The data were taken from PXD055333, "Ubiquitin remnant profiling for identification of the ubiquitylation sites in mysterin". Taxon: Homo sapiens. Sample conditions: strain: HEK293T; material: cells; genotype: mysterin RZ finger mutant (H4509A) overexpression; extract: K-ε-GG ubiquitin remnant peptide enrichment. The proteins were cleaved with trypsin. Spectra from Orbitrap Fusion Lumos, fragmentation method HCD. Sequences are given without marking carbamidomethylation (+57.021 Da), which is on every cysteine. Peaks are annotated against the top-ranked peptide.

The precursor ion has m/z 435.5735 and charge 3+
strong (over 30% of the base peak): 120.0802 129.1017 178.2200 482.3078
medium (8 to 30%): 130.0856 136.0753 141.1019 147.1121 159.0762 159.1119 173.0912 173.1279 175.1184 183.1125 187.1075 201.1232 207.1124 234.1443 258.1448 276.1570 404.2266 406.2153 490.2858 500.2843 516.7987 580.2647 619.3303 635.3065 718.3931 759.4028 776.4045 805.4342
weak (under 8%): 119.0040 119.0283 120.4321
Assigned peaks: 147.1121 (y1); 276.1570 (y2); 490.2858 (y4); 619.3303 (y5); 718.3931 (y6); 805.4342 (y7); 159.0762 (b2); 500.2843 (b4); 129.1017 (y1-H2O); 130.0856 (y1-NH3); 258.1448 (y2-H2O)
Best hit: ASK(gg)VSVETLEK
ID confidence: 99%
Lower-ranked matches: none in contention
Formula: C55H97N15O21 | Precursor mass error: +0.2 ppm | Matched intensity: 32% | Bonds covered: 7 of 10 | From protein: Protein diaphanous homolog 3 (DIAPH3, Q9NSV4) | Taxon: Homo sapiens